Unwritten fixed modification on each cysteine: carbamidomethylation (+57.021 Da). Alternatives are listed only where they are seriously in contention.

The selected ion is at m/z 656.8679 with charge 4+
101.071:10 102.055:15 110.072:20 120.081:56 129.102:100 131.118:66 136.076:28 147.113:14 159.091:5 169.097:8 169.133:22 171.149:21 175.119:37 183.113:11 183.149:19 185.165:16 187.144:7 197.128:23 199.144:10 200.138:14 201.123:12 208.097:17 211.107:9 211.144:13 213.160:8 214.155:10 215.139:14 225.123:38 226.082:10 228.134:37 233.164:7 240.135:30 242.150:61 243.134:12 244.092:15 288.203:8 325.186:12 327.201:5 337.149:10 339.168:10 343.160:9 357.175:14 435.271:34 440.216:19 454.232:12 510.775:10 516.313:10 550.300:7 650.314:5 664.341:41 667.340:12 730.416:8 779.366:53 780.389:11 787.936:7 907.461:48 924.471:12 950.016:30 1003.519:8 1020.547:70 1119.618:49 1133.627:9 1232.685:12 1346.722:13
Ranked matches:
1. LQLNEKPVQDLNIVLKDNDFLR, probability 0.99
Formula: C117H194N32O36
Explained intensity: 64%
Protein: Pseudouridylate synthase RPUSD2 (RPUSD2, Q8IZ73)
Residues: 187-208
Taxon: Homo sapiens
Precursor neutral mass: 2623.442 Da
Peak labels:
175.12 → y1
288.20 → y2
435.27 → y3
550.30 → y4
664.34 → y5
779.37 → y6
907.46 → y7
454.23 → y7^2+
1020.55 → y8
510.78 → y8^2+
1119.62 → y9
1232.69 → y10
1346.72 → y11
730.42 → y12^2+
787.94 → y13^2+
950.02 → y16^2+
242.15 → b2
1003.52 → y8-NH3
225.12 → b2-NH3
214.16 → a2
169.13 → int PV-CO
185.17 → int IV-CO
197.13 → int PV
200.14 → int LN-CO
213.16 → int IV
226.08 → int NE-H2O
228.13 → int LN
244.09 → int NE
325.19 → int PVQ
327.20 → int NIV
339.17 → int LNE-H2O
343.16 → int VQD
357.18 → int LNE
440.22 → int PVQD
667.34 → int PVQDLN
101.07 → Imm-Q
102.06 → Imm-E
120.08 → Imm-F

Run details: Sample from Homo sapiens. Recorded for this sample: strain: SW480; material: cells; health: colon carcinoma; treatment: KP1339; extract: cytoplasmic fraction; method: Q Exactive shotgun proteomics. Peptides were generated by digestion with trypsin. The peptide ions were fragmented by HCD.